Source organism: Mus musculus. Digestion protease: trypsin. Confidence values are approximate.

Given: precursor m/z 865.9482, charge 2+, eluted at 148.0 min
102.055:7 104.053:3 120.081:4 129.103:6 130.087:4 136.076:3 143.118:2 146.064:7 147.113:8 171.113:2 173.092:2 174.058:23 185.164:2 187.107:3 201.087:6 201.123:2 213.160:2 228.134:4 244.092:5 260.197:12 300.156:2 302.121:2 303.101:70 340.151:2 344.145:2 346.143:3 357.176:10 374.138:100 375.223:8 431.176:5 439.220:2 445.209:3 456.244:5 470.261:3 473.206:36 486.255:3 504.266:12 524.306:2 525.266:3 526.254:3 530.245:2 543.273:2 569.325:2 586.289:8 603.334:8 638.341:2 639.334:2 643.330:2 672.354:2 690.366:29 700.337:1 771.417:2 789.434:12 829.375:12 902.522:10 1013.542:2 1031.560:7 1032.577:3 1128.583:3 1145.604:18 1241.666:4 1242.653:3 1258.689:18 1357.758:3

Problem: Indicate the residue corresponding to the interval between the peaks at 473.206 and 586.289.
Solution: The two peaks differ by 113.083; this matches leucine or isoleucine (L/I), residue mass 113.084.

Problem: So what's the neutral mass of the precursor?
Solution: With 1.00728 as the proton mass, (m/z − 1.00728) × 2 = 1729.882 Da.

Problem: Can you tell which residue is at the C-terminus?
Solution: K = lysine.

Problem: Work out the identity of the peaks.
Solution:
- 102.06: Imm-E
- 104.05: Imm-M
- 129.10: y(1)-H2O
- 130.09: y(1)-NH3
- 143.12: internal AV-CO
- 146.06: a(1)
- 147.11: y(1)
- 171.11: internal AV
- 173.09: internal EA-CO
- 174.06: b(1)
- 185.16: internal VL-CO
- 187.11: internal VS
- 201.09: internal EA
- 213.16: internal VL
- 228.13: internal LN
- 244.09: internal NE
- 260.20: y(2)
- 300.16: internal EAV
- 303.10: b(2)
- 344.15: internal VED
- 346.14: a(3)
- 357.18: internal LNE
- 374.14: b(3)
- 375.22: y(3)
- 431.18: internal SVED
- 445.21: a(4)
- 456.24: internal VLNE
- 470.26: internal LNEL
- 473.21: b(4)
- 486.26: y(4)-H2O
- 504.27: y(4)
- 586.29: b(5)
- 603.33: y(5)
- 672.35: y(6)-H2O
- 690.37: y(6)
- 700.34: b(6)
- 771.42: y(7)-H2O
- 789.43: y(7)
- 829.38: b(7)
- 902.52: y(8)
- 1013.54: y(9)-H2O
- 1031.56: y(9)
- 1128.58: y(10)-NH3
- 1145.60: y(10)
- 1241.67: y(11)-NH3
- 1258.69: y(11)
- 1357.76: y(12)

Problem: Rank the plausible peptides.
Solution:
  (ac)-MEAVLNELVSVEDLK (almost certain, 99%)

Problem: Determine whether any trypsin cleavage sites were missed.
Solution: No site was missed.

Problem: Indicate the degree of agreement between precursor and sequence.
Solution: Since the calculated m/z is 865.9477, the error works out to +0.6 ppm.

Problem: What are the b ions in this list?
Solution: b1, b2, b3, b4, b5, b6 and b7.